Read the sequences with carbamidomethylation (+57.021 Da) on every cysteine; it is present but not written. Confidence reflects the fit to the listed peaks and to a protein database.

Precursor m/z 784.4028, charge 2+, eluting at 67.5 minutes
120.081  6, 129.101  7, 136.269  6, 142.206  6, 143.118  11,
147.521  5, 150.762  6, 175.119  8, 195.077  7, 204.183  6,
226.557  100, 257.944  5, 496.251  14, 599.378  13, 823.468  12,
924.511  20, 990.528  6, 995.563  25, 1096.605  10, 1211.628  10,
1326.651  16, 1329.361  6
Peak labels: 175.119 (y1 +R), 496.251 (y4 +YTG), 823.468 (y7 +TLI), 924.511 (y8 +T), 995.563 (y9 +A), 1096.605 (y10 +T), 1211.628 (y11 +D), 1326.651 (y12 +D)
Putative IDs: {"AGIDDTATTLIYTGR": 0.99}
Error: +1.3 ppm | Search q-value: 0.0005 | Precursor neutral mass: 1566.791 Da | Order not fixed by the main ion series: A1-I3, T9-I11, Y12-G14

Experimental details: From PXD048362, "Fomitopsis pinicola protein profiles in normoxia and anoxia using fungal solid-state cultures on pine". Sampled organism(s): Fomitopsis pinicola. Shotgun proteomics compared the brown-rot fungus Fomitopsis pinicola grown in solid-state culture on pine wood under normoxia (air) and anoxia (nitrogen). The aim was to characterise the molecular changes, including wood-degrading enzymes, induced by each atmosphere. enzyme=trypsin. The mass spectrometer was Orbitrap Exploris 480.